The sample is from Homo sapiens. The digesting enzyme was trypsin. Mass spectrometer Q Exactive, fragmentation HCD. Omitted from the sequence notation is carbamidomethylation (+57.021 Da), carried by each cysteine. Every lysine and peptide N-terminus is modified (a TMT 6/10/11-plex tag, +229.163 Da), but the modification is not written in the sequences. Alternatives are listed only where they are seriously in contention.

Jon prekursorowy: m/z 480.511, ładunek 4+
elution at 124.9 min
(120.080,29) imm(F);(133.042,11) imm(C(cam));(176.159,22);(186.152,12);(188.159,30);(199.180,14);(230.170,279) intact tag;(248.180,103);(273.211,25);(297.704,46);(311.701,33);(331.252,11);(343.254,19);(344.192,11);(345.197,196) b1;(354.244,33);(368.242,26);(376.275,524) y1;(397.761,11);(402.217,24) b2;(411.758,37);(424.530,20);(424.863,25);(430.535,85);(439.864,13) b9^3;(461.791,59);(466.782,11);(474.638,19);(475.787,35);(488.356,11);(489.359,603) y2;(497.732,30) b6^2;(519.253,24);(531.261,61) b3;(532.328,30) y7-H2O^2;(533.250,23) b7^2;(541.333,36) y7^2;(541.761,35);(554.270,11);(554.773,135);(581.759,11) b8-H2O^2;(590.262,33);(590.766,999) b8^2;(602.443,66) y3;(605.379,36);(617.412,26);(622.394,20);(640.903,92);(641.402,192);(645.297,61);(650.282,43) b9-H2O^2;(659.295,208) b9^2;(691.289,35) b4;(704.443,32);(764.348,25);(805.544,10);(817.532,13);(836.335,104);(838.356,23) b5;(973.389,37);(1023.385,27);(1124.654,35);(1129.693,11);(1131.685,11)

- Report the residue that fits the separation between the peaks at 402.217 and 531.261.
  The spacing of 129.044 matches glutamate (E), whose residue mass is 129.043.

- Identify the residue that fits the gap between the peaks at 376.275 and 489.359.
  That is a gap of 113.084, so it matches leucine or isoleucine (L/I) (residue mass 113.084).

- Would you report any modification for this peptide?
  Yes. To be listed: deamidation on N1.

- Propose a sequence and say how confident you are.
  N(deam)GECFRADHLLK
Reliability: very high

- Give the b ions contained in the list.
  b1, b2, b3, b4, b5, b6, b7, b8 and b9.

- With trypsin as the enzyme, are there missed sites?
  1 skipped, after R6.